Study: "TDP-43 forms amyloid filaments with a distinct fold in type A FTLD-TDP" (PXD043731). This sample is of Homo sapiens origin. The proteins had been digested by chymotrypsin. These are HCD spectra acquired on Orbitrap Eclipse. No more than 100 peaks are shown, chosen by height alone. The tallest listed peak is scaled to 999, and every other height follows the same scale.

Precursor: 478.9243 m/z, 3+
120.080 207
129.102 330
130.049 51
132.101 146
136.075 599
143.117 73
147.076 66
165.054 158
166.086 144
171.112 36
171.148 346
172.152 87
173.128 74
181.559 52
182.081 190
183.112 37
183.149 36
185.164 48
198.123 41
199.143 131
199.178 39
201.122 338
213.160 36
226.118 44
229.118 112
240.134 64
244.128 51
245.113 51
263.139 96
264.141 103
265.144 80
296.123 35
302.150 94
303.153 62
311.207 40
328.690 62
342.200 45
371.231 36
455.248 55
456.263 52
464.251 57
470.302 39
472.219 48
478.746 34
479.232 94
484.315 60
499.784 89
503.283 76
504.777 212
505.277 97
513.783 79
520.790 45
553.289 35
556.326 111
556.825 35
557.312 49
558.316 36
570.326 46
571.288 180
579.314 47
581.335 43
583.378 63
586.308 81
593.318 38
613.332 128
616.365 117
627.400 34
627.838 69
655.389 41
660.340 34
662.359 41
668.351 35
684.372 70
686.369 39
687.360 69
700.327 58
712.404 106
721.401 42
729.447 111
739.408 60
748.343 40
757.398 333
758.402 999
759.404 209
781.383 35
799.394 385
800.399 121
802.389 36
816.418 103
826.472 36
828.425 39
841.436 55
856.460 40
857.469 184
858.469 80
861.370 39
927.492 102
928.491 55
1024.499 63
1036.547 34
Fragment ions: 136.075 imm Y, 799.394 b_7, 504.777 b_9-H2O^2, 182.081 y_1, 571.288 b_5, 800.399 b_7 13C, 927.492 b_8, 505.277 b_9-H2O^2 13C, 513.783 b_9^2, 143.117 a_2, 684.372 b_6, 464.251 b_8^2, 928.491 b_8 13C, 455.248 b_8-H2O^2, 456.263 b_4, 472.219 int(ARED), 570.326 b_10^2, 171.112 b_2, 668.351 y_11^2, 781.383 b_7-H2O, 296.123 y_2
Putative IDs:
- VAREDLDKVLNY [99%]
Modified residues: none
Elemental formula: C63H103N17O21
Matched intensity: 25%
Bond coverage: 10 of 11
Protein's organism: Homo sapiens